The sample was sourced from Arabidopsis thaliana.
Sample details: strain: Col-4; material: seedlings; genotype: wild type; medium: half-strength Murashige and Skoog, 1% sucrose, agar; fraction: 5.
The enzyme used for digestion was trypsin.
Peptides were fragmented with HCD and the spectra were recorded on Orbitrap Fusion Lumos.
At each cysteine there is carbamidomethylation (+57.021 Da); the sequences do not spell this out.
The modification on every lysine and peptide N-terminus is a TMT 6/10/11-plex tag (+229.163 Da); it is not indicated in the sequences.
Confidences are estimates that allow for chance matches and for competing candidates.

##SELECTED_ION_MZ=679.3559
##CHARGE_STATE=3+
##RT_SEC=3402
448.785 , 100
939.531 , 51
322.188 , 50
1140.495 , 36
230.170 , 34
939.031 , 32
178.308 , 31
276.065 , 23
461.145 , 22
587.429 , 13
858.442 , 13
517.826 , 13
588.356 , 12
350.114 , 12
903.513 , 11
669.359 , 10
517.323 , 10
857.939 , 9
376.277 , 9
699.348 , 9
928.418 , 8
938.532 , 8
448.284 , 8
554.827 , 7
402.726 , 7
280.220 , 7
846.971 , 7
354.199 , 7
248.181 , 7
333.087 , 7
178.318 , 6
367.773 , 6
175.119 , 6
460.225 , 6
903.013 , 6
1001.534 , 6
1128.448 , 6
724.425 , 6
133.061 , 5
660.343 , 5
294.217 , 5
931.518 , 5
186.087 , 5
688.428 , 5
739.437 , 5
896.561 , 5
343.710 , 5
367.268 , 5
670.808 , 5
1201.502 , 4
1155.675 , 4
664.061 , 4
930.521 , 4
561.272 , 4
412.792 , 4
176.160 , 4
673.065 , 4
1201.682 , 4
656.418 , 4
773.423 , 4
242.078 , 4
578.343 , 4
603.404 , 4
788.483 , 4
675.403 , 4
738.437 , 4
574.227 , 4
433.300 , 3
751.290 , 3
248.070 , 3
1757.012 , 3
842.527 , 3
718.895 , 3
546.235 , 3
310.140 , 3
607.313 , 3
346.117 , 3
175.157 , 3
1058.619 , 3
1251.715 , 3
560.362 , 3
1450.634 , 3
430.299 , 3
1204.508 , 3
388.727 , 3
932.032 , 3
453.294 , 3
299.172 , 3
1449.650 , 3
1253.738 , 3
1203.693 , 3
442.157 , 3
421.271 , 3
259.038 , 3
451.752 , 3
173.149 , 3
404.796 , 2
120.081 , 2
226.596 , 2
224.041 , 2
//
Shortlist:
1. KPPDPDNDVYDFR [almost certain, 99%]
Calculated monoisotopic mass: 2035.0417 Da | Matched intensity: 38% | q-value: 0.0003
Peak assignments: Imm-F 120.081, y1 175.119, whole tag 230.170, b1++ 294.217, int. PPD 310.140, y2 322.188, int. DPDN 442.157, b4++ 448.785, b6++ 554.827, b1 587.429, b8++ 669.359, y5 699.348, b9++ 718.895, b11++ 857.939, b11++ iso1 858.442, b4 896.561, y7 928.418, y9 1140.495
Likely interfering peptide: DDTVILDGAGDKK (3+, m/z 678.73): y1 376.277, b2 460.225, b3 561.272, b4 660.343, b5 773.423, b7 1001.534